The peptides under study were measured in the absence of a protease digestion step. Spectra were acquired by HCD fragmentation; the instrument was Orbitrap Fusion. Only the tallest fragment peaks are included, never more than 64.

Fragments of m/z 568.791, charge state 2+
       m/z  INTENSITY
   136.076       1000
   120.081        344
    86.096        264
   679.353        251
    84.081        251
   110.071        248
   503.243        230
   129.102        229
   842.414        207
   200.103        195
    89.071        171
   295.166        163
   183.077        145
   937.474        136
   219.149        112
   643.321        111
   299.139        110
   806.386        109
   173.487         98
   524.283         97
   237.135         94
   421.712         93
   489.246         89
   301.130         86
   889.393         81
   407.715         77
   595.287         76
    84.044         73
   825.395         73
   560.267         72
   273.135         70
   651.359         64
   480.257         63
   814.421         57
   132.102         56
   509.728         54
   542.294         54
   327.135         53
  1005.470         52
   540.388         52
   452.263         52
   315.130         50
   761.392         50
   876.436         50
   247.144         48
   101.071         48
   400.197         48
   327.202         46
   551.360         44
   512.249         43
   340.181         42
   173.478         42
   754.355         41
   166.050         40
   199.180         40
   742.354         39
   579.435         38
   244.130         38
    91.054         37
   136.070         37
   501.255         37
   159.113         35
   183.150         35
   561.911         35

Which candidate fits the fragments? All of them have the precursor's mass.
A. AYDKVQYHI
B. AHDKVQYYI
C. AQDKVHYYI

(C)

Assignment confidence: 99%
Annotation:
ion	m/z
Y immonium	136.076
L/I immonium	86.096
b6	679.353
K-NH3 immonium	84.081
H immonium	110.071
b8²⁺	503.243
b7	842.414
b2	200.103
y2	295.166
b2-NH3	183.077
y7	937.474
YY-CO internal	299.139
b5-H2O	524.283
VH internal	237.135
b7²⁺	421.712
HY internal	301.130
y4	595.287
Q-NH3 immonium	84.044
b7-NH3	825.395
HY-CO internal	273.135
a6	651.359
DKVH internal	480.257
a7	814.421
y1	132.102
b5	542.294
YY internal	327.135
b3	315.130
Q immonium	101.071
VHY internal	400.197
b6²⁺	340.181
DK internal	244.130